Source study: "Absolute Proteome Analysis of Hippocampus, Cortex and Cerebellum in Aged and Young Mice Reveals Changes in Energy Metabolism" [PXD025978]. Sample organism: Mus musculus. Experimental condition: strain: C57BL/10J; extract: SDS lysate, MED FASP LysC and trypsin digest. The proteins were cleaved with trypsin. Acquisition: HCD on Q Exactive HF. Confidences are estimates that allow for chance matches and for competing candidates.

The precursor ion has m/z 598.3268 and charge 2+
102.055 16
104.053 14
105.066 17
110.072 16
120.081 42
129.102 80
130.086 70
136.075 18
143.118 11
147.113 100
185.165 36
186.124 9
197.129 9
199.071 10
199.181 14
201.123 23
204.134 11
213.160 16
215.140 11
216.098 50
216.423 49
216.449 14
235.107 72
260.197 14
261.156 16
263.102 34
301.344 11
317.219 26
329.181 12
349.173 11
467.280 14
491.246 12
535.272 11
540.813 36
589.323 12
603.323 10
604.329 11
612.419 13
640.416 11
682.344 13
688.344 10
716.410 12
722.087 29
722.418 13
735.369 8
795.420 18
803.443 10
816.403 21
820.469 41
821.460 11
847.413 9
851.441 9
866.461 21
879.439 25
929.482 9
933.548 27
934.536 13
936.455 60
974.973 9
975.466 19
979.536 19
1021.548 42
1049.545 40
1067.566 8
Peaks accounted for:
102.055 → Imm-E
120.081 → Imm-F
129.102 → y1-H2O
130.086 → y1-NH3
147.113 → y1
235.107 → a2
260.197 → y2
263.102 → b2
317.219 → y3
467.280 → y8(2+)
540.813 → y9(2+)
589.323 → prec-H2O(2+)
603.323 → b5
803.443 → y7-NH3
820.469 → y7
851.441 → a7
879.439 → b7
933.548 → y8
936.455 → b8
1021.548 → a9
1049.545 → b9
Matches:
#1 DFLARFEGLK - leaning
#2 DFIARFEGLK - doubtful